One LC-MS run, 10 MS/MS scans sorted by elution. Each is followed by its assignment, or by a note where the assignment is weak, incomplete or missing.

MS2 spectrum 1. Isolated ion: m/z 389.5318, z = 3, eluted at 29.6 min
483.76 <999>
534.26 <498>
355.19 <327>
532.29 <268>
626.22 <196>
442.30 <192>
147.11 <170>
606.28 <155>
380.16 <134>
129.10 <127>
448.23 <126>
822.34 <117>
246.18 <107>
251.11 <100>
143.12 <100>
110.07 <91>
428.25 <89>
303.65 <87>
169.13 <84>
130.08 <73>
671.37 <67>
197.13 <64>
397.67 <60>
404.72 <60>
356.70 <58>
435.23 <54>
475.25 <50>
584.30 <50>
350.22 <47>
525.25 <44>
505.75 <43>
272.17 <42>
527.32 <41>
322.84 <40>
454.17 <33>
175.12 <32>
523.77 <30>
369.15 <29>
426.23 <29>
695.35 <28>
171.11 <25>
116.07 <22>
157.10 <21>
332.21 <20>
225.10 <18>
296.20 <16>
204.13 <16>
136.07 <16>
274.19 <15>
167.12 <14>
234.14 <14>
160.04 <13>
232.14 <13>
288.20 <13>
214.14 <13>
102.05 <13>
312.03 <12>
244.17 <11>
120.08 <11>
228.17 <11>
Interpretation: VGDSHNDPVVK
Certainty: near certain
Alternatives: -
Molecular formula: C49H79N15O18; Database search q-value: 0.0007; Protein's organism: Heligmosomoides polygyrus; Observed mass: 1165.574 Da
Ion assignments:
110.07	immonium H
129.10	a2
147.11	y1
157.10	b2
228.17	y2-H2O
246.18	y2
296.20	int. PVV
404.72	y7(2+)
442.30	y4
448.23	y8(2+)
454.17	int. DSHN
505.75	y9(2+)
525.25	y10-H2O(2+)
534.26	y10(2+)
671.37	y6
822.34	b8

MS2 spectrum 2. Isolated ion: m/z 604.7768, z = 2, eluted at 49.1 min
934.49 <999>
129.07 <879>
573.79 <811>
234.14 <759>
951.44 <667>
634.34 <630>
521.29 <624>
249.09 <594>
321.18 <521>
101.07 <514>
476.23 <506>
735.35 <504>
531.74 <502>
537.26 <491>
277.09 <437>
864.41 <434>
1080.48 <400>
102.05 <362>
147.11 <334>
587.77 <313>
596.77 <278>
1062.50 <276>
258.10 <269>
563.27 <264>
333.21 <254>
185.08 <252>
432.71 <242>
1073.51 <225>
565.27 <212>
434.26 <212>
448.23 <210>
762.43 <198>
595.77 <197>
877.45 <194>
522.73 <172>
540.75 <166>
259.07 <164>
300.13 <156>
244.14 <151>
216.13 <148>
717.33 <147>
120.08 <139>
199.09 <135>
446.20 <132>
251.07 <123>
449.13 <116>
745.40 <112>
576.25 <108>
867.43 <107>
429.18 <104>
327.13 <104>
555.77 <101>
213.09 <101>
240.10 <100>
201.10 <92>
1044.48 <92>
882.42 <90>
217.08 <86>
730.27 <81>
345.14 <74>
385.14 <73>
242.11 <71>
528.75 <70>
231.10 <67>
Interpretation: GAESFT[Dehydrated]ADDVSK
Certainty: likely
Alternatives: -
Observed mass: 1207.539 Da
Ion assignments:
101.07	a2
102.05	immonium E
120.08	immonium F
147.11	y1
234.14	y2
240.10	b3-H2O
258.10	b3
327.13	b4-H2O
345.14	b4
385.14	int. T[Dehydrated]ADD
432.71	y8(2+)
476.23	y9(2+)
531.74	y10-H2O(2+)
540.75	y10(2+)
563.27	y5
595.77	p-H2O(2+)
864.41	y8
951.44	y9
1080.48	y10

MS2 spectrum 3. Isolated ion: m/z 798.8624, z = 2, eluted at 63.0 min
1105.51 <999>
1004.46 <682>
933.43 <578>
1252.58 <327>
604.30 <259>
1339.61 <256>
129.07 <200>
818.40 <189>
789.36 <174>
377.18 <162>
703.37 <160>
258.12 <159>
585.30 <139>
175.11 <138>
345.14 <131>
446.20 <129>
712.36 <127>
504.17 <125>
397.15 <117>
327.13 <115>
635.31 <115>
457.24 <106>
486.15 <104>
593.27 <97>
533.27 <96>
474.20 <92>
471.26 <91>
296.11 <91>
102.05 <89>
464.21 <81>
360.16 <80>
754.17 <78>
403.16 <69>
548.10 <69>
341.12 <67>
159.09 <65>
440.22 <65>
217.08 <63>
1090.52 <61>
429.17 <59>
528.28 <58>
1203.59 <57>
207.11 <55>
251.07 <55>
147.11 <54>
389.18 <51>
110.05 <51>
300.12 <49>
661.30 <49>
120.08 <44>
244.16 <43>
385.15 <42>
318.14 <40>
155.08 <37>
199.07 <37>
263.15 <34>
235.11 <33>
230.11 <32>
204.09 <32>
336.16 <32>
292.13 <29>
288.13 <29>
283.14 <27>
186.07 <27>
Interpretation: GAESFTADDVAK[Formyl]SDR
Certainty: very likely
Alternatives: -
Molecular formula: C65H101N19O28; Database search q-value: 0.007; Protein's organism: Heligmosomoides polygyrus; Observed mass: 1595.710 Da
Ion assignments:
102.05	immonium E
120.08	immonium F
199.07	int. ES-H2O
207.11	int. SF-CO
217.08	int. ES
230.11	a3
235.11	int. SF
318.14	int. SFT-H2O
327.13	b4-H2O
336.16	int. SFT
345.14	b4
360.16	y3-NH3
377.18	y3
474.20	b5-H2O
533.27	y4
604.30	y5
661.30	y12-H2O(2+)
703.37	y6
818.40	y7
933.43	y8
1004.46	y9
1105.51	y10
1252.58	y11
1339.61	y12

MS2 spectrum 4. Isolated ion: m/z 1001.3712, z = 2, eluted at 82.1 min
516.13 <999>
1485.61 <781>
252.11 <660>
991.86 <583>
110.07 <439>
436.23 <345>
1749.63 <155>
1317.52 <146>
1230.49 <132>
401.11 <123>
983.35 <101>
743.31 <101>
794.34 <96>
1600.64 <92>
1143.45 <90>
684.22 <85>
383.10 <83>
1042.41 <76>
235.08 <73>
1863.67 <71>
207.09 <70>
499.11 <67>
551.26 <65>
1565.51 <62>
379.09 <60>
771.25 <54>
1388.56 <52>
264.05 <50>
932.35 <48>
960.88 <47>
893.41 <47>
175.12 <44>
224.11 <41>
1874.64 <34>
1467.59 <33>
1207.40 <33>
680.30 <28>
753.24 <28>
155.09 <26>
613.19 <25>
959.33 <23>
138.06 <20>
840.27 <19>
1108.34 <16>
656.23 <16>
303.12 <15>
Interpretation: HNC[Methylthio]DPASSTC[Methylthio]VNEDGGFR isolated at M+1
Certainty: near certain
Alternatives: -
Molecular formula: C77H117N25O30S4; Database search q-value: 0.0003; Protein's organism: Heligmosomoides polygyrus; Observed mass: 2000.728 Da (M+1 peak)
Ion assignments:
110.07	immonium H
175.12	y1
224.11	a2
235.08	b2-NH3
252.11	b2
264.05	int. NC[Methylthio]
383.10	b3-H2O
401.11	b3
436.23	y4
499.11	b4-NH3
516.13	b4
551.26	y5
613.19	b5
656.23	a6
680.30	y6
684.22	b6
743.31	y14(2+)
753.24	b7-H2O
771.25	b7
794.34	y7
840.27	b16(2+)
893.41	y8
932.35	y17(2+)
959.33	b9
991.86	p-H2O(2+)
1042.41	y9
1108.34	b10
1143.45	y10
1207.40	b11
1230.49	y11
1317.52	y12
1388.56	y13
1467.59	y14-H2O
1485.61	y14
1565.51	b14
1600.64	y15
1749.63	y16
1863.67	y17

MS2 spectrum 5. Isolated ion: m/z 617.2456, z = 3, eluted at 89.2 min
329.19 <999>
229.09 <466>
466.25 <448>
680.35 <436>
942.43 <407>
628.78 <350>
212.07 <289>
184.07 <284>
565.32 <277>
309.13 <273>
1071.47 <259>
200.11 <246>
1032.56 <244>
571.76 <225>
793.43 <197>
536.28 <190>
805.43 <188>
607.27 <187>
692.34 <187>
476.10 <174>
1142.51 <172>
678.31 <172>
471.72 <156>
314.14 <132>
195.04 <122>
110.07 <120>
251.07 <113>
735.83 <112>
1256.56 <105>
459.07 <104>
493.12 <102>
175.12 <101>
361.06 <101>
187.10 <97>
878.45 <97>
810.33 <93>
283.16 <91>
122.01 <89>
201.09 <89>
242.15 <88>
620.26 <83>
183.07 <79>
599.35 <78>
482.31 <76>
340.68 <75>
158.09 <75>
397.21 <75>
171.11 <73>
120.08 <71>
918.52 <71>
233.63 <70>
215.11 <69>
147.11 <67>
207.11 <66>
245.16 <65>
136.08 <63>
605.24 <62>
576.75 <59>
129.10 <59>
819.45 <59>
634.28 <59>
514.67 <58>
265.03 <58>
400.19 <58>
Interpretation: NNC[Methylthio]DVNAEC[Methylthio]IDVHPGR isolated at M+2
Certainty: very likely
Alternatives: -
Molecular formula: C71H114N24O26S4; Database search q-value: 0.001; Protein's organism: Heligmosomoides polygyrus; Observed mass: 1848.715 Da (M+2 peak)
Ion assignments:
110.07	immonium H
158.09	y1-NH3
175.12	y1
212.07	b2-NH3
229.09	b2
233.63	y4(2+)
265.03	int. C[Methylthio]D
283.16	y5(2+)
329.19	y3
340.68	y6(2+)
361.06	b3-NH3
397.21	y7(2+)
466.25	y4
471.72	y8(2+)
476.10	b4-NH3
493.12	b4
565.32	y5
571.76	y10(2+)
620.26	y11-NH3(2+)
628.78	y11(2+)
678.31	y12(2+)
680.35	y6
735.83	y13(2+)
793.43	y7
810.33	y14(2+)
942.43	y8
1071.47	y9
1142.51	y10
1256.56	y11

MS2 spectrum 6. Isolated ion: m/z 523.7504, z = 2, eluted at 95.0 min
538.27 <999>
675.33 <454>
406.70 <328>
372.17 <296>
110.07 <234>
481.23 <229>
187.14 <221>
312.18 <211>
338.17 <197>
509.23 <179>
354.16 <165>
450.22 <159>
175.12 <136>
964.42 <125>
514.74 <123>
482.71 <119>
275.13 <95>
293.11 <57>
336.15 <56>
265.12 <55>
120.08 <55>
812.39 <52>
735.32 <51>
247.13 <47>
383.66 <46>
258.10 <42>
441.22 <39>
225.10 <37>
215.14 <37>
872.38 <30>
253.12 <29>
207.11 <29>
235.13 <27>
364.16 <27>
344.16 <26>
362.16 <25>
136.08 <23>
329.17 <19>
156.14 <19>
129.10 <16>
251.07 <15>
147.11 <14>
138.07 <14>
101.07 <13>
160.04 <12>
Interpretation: FSHHPEHR
Certainty: near certain
Alternatives: -
Molecular formula: C46H63N17O12; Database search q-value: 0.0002; Protein's organism: Heligmosomoides polygyrus; Observed mass: 1045.486 Da
Ion assignments:
110.07	immonium H
120.08	immonium F
175.12	y1
207.11	a2
225.10	int. SH
247.13	int. HH-CO
275.13	int. HH
312.18	y2
329.17	y5-H2O(2+)
338.17	y5(2+)
354.16	b3-H2O
362.16	int. SHH
372.17	b3
406.70	y6(2+)
441.22	y3
450.22	y7(2+)
481.23	a4
509.23	b4
514.74	p-H2O(2+)
538.27	y4
675.33	y5
735.32	b6
812.39	y6
872.38	b7

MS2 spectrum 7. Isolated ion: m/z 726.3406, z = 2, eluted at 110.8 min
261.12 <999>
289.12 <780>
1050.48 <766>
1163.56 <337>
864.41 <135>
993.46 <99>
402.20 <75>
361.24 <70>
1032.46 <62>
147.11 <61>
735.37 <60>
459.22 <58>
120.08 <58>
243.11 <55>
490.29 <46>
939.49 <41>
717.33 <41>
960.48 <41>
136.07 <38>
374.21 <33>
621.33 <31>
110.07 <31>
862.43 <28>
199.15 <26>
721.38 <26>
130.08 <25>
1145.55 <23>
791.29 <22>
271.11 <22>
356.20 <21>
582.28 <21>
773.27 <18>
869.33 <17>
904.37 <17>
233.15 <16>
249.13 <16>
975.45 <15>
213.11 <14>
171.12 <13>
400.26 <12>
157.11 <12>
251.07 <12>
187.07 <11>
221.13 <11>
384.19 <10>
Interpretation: [Delta:H(2)C(2)]-DFLGEENMETIK
Certainty: likely
Alternatives: -
Observed mass: 1450.667 Da
Ion assignments:
120.08	immonium F
147.11	y1
261.12	a2
271.11	b2-H2O
289.12	b2
361.24	y3
374.21	a3
402.20	b3
459.22	b4
490.29	y4
582.28	y10(2+)
621.33	y5
717.33	p-H2O(2+)
735.37	y6
864.41	y7
975.45	y8-H2O
993.46	y8
1032.46	y9-H2O
1050.48	y9
1145.55	y10-H2O
1163.56	y10

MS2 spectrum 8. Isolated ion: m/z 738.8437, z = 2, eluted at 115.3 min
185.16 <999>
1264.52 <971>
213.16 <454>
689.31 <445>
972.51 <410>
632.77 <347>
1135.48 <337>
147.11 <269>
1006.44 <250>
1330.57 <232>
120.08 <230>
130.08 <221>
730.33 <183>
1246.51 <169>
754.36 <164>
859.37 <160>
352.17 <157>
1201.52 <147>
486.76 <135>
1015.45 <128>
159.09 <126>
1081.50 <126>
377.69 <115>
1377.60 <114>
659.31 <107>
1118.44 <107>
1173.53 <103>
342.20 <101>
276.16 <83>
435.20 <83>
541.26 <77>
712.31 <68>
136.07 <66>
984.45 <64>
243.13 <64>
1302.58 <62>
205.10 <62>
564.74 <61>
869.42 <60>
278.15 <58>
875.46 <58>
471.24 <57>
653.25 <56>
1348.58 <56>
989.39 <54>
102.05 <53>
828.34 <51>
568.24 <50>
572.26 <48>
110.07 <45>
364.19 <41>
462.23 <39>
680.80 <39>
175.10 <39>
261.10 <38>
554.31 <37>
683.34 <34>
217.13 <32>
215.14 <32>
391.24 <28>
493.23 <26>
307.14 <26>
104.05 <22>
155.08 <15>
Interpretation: no confident match
Observed mass: 1475.673 Da

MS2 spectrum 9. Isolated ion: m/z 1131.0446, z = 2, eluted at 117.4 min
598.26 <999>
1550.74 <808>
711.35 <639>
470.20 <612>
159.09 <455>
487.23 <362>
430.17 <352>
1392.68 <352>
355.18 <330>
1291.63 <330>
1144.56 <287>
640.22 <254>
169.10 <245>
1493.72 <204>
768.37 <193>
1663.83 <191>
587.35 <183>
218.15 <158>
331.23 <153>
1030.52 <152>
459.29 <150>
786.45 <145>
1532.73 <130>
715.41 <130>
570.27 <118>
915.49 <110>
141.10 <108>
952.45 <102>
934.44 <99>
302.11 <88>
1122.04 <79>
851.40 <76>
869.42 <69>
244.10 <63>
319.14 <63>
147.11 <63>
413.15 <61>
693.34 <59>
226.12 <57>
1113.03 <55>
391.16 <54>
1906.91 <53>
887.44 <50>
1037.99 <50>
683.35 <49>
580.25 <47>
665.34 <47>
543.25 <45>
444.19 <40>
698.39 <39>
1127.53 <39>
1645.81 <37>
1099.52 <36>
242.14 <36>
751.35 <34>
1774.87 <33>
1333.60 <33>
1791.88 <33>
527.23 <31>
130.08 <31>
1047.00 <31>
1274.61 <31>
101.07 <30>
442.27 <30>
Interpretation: [Delta:H(2)C(2)]-AAWDQLGTTFNDEAQQQLAK
Certainty: very likely
Alternatives: -
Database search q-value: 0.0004; Observed mass: 2260.075 Da
Ion assignments:
101.07	immonium Q
141.10	a2
147.11	y1
159.09	immonium W
169.10	b2
218.15	y2
302.11	int. WD
331.23	y3
355.18	b3
430.17	int. WDQ
442.27	y4-NH3
459.29	y4
470.20	b4
543.25	int. WDQL
580.25	b5-H2O
587.35	y5
598.26	b5
683.35	a6
693.34	b6-H2O
698.39	y6-NH3
711.35	b6
715.41	y6
751.35	b7-NH3
768.37	b7
786.45	y7
851.40	b8-H2O
869.42	b8
887.44	y16-H2O(2+)
915.49	y8
952.45	b9-H2O
1030.52	y9
1037.99	y18-H2O(2+)
1047.00	y18(2+)
1099.52	b10-H2O
1122.04	p-H2O(2+)
1127.53	y10-NH3
1144.56	y10
1274.61	y11-NH3
1291.63	y11
1392.68	y12
1493.72	y13
1532.73	y14-H2O
1550.74	y14
1645.81	y15-H2O
1663.83	y15
1774.87	y16-NH3
1791.88	y16
1906.91	y17

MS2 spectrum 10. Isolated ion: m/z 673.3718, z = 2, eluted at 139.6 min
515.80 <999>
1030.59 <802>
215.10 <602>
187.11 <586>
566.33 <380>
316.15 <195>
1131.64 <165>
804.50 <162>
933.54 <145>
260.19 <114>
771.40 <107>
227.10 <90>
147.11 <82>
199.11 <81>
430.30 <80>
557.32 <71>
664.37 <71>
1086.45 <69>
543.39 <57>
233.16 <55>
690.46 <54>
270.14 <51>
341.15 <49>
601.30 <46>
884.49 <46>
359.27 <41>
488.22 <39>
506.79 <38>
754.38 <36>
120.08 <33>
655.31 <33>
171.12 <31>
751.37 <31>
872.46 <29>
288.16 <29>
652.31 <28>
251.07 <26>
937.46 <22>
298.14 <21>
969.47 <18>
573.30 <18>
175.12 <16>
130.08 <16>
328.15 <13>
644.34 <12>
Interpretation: DVTPENFLAVLK
Certainty: near certain
Alternatives: -
Molecular formula: C62H100N14O19; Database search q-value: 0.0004; Observed mass: 1344.729 Da
Ion assignments:
120.08	immonium F
147.11	y1
187.11	a2
215.10	b2
227.10	int. PE
260.19	y2
298.14	b3-H2O
316.15	b3
328.15	int. TPE
341.15	int. PEN
359.27	y3
430.30	y4
488.22	int. PENF
506.79	y9-H2O(2+)
515.80	y9(2+)
543.39	y5
557.32	y10-H2O(2+)
566.33	y10(2+)
601.30	int. PENFL
664.37	p-H2O(2+)
690.46	y6
804.50	y7
933.54	y8
969.47	b9-H2O
1030.59	y9
1131.64	y10

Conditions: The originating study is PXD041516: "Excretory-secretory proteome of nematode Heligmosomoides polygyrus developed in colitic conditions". Biological source: Heligmosomoides polygyrus bakeri. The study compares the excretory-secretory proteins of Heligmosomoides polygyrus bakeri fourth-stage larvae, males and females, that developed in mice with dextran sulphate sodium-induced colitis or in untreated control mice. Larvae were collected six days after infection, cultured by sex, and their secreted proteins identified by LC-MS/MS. Conditions of this sample: material: excretory-secretory products; time: L4 stage (6 days post infection). Protease for the digest: trypsin. Spectra from LTQ Orbitrap Elite.